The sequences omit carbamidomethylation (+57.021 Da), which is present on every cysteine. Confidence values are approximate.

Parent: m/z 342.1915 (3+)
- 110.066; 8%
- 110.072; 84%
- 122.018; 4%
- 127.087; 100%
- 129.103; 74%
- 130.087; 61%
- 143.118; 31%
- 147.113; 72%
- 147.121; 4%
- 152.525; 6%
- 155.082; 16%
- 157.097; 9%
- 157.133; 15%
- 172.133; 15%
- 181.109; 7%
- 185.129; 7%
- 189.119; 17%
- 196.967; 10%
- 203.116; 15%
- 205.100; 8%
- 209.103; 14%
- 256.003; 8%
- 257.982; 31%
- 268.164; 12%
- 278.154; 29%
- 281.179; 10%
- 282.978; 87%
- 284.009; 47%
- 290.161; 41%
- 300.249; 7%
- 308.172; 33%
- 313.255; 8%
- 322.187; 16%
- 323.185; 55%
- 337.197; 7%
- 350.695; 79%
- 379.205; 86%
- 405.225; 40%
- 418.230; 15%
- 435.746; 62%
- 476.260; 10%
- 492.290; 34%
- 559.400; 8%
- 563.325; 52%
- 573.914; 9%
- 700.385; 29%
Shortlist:
1. GPGLHAITMK: 99%
Mods: none; Formula: C45H77N13O12S; Calculated monoisotopic mass: 1023.5535 Da; Intensity explained: 71%; Precursor neutral mass: 1023.553 Da; Order not shown by the fragments: G3-L4
Peak labels: 110.072: imm(H), 127.087: a2, 129.103: y1-H2O, 130.087: y1-NH3, 147.113: y1, 155.082: b2, 157.133: int(AI-CO), 181.109: int(HA-CO), 185.129: int(AI), 209.103: int(HA), 268.164: int(PGL), 278.154: y2, 308.172: int(GLH), 322.187: int(LHA), 323.185: y9^3+, 350.695: y6^2+, 379.205: y3, 405.225: int(PGLH), 435.746: y8^2+, 476.260: int(PGLHA), 492.290: y4, 563.325: y5, 700.385: y6

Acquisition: Sample source (organism): Homo sapiens. Fragmentation technique: HCD.